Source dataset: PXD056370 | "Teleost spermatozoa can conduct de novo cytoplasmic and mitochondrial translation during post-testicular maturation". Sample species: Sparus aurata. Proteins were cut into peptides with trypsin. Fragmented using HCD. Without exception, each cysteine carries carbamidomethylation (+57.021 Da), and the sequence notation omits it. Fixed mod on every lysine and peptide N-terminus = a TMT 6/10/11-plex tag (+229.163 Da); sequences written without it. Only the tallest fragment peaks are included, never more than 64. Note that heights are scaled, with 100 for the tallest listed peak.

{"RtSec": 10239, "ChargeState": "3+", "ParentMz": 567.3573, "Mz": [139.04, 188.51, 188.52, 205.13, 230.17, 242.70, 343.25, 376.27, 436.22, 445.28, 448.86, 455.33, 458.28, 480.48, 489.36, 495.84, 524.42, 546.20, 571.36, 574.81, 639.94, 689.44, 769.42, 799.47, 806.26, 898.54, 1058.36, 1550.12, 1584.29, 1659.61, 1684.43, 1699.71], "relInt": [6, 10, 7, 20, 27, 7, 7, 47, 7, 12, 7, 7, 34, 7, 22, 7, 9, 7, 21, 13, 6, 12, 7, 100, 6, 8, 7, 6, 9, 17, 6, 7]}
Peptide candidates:
1) LDILDVLAEIK (near certain, 98%)
Modifications: only the fixed ones
Formula: C73[13C]8H140N14[15N]2O22
Monoisotopic mass: 1699.0537 Da
Mass error: -2.1 ppm
Fragment assignments: y1 (376.27), y2 (489.36), y4 (689.44), b1 (343.25), b2 (458.28), b3 (571.36), b5 (799.47), b6 (898.54), cleaved tag (230.17)